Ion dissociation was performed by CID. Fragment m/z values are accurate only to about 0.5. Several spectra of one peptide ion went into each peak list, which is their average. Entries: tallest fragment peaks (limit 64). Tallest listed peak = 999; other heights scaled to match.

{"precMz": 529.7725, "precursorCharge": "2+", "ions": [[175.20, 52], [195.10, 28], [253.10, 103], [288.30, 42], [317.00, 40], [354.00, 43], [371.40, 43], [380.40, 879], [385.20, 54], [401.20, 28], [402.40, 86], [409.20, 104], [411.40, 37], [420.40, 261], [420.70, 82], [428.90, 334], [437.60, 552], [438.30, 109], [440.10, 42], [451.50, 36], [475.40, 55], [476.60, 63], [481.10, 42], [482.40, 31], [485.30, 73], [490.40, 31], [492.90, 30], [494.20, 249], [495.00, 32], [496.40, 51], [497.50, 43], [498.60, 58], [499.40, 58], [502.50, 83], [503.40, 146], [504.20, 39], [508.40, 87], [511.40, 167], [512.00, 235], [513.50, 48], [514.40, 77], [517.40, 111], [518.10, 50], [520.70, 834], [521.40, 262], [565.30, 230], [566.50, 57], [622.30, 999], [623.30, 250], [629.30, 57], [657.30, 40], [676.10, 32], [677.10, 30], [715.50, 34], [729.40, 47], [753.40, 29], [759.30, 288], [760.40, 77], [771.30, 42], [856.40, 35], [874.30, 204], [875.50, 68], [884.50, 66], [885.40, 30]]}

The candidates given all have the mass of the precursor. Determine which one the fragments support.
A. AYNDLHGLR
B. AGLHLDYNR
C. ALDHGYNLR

C, which is ALDHGYNLR. The b and y ions that match come to 6 for A, 5 for B and 13 for C.

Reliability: firm, 99%
Peak identities:
622.30 → y5
380.40 → y6^2+
520.70 → prec-H2O^2+
437.60 → y7^2+
428.90 → y7-H2O^2+
759.30 → y6
623.30 → y5 isotope
494.20 → b5
565.30 → y4
874.30 → y7
409.20 → a4
402.40 → y3
760.40 → y6 isotope
884.50 → b8
385.20 → y3-NH3
175.20 → y1
771.30 → b7
288.30 → y2
657.30 → b6
885.40 → b8 isotope
753.40 → b7-H2O